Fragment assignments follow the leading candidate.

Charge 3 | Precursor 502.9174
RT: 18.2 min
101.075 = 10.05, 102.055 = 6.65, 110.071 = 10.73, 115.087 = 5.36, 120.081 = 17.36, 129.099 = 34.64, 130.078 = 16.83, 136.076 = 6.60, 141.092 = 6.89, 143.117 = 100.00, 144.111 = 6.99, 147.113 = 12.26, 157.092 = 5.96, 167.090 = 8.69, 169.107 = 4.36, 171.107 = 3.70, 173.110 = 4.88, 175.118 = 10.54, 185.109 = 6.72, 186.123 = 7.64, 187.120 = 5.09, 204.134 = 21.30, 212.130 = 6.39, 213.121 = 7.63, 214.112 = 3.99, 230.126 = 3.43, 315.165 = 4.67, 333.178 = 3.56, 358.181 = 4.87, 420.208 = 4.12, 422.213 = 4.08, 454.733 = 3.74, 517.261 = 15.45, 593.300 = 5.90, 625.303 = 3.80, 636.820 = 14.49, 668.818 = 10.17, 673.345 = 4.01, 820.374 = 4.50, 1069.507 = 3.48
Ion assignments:
m/z 147.113: y1 +K
m/z 204.134: y2 +G
m/z 333.178: y3 +E
m/z 167.090: y3++
m/z 420.208: y4 +S
m/z 517.261: y5 +P
m/z 625.303: y11++
m/z 668.818: y12++ +S
m/z 186.123: y2-H2O
m/z 315.165: y3-H2O
m/z 593.300: y11-CH4SO++
m/z 636.820: y12-CH4SO++
m/z 143.117: a1
m/z 358.181: SNR internal
m/z 102.055: immonium E
m/z 120.081: immonium F
Putative IDs: {"[Carbamidomethyl]-LSNRPAFM[Oxidation]PSEGK": "toss-up", "[Carbamidomethyl]-ISNRPAFM[Oxidation]PSEGK": "long shot"}
The sequence fits with Ile and with Leu.
Neutral mass: 1505.730 Da

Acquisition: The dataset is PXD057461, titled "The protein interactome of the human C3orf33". The sample was obtained from Homo sapiens. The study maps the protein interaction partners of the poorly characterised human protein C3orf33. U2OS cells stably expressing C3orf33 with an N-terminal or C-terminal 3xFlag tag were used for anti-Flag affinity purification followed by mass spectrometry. Sample conditions: strain: U2OS; material: cells; genotype: stable expression of 3xFlag-tagged C3orf33; treatment: anti-Flag affinity purification; medium: DMEM high glucose with 10% FBS; extract: anti-Flag bead eluate (3xFlag peptide competition). Proteolytic enzyme: trypsin. Acquisition was done on Q Exactive.